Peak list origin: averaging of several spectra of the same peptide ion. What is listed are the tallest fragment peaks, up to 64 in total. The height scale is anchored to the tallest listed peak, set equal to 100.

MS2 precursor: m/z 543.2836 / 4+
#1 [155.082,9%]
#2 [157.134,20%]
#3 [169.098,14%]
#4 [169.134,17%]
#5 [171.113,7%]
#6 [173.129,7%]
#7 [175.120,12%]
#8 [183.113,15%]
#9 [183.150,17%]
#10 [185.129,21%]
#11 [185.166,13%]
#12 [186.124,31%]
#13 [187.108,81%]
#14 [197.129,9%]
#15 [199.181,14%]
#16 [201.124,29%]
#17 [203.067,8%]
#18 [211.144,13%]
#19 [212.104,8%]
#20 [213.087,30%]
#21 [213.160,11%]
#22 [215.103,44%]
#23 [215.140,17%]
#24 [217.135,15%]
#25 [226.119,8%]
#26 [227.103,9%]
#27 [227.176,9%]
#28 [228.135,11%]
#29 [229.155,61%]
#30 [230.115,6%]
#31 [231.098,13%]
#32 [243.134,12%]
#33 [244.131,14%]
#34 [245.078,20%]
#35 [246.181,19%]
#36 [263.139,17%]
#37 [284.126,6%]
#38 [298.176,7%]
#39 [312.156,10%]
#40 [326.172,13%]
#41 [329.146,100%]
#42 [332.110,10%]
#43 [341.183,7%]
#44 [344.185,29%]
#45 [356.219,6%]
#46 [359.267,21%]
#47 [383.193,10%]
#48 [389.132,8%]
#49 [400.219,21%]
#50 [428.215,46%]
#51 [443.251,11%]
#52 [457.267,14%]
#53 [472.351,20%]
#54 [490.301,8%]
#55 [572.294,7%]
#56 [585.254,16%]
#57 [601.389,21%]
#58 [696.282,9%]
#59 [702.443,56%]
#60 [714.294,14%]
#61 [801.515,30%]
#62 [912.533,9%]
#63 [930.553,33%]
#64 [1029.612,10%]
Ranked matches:
#1 DVNVPDIGSDEVEVTEILVK: 0.99
Modifications: none | Matched intensity: 76% | Cleavages seen: 11 of 19 | Protein match: Dihydrolipoyllysine-residue acetyltransferase component of pyruvate dehydrogenase complex (aceF, P06959)
Explained peaks:
169.13 internal VP-28
171.11 internal IG
173.13 internal VT-28
183.11 internal VT-18
185.17 internal LV-28
187.11 a2
197.13 internal VP
199.18 internal IL-28
201.12 internal VT
203.07 internal SD
213.09 internal PD
213.16 internal LV
215.10 b2
215.14 internal EI-28
227.18 internal IL
229.16 y2-17
231.10 internal TE
243.13 internal EI
245.08 internal DE
246.18 y2
312.16 internal VPD
326.17 internal PDI
329.15 b3
332.11 internal SDE
344.19 internal TEI
356.22 internal EIL
359.27 y3
383.19 internal PDIG
389.13 internal GSDE
400.22 a4
428.22 b4
443.25 internal VTEI
457.27 y8-17^2
472.35 y4
585.25 internal PDIGSD
601.39 y5
702.44 y6
801.52 y7
930.55 y8
1029.61 y9

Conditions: Taxon: Escherichia coli. Fragmentation type: HCD.